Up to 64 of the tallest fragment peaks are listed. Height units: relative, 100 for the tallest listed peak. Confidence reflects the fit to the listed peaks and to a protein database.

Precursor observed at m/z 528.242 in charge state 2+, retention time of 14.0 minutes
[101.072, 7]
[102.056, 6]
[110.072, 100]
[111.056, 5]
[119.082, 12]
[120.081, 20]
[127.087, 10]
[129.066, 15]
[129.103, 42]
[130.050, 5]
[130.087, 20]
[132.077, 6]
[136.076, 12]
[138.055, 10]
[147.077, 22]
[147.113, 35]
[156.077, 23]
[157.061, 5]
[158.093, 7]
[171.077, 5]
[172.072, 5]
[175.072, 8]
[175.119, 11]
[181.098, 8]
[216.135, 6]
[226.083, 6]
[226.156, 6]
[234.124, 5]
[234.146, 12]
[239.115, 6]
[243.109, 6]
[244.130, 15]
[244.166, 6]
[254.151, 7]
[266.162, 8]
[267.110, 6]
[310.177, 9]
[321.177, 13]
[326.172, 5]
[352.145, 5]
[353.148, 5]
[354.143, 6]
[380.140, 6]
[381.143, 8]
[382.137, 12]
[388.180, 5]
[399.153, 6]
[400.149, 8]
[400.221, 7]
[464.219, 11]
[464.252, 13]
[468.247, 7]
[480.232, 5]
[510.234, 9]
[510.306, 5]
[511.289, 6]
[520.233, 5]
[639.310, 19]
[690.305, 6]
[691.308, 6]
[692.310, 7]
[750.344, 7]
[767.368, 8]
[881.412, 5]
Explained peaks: Q immonium 101.072, F immonium 120.081, y1-H2O 129.103, y1-NH3 130.087, a2 147.077, y1 147.113, b2-H2O 157.061, b2 175.072, y2-H2O 216.135, y2 234.146, y3 321.177, b4-NH3 400.149, y4 468.247, y6 639.310, y7-NH3 750.344, y7 767.368, y8 881.412
Shortlist: {"SSNQGNFSSK": "confident"}
Modifications: none | Theoretical neutral mass: 1054.4680 Da | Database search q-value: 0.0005 | Protein's organism: Brugia malayi | Stretches of unproven order: G5-N6

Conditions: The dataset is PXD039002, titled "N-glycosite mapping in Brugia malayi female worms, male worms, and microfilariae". Origin (species): Brugia malayi. Conditions of this sample: material: microfilariae; time: microfilariae; treatment: PNGase F deglycosylation in 18O water; extract: total tryptic peptides (no enrichment). Digested with trypsin. The peptide ions were fragmented by HCD; the mass spectrometer was Q Exactive.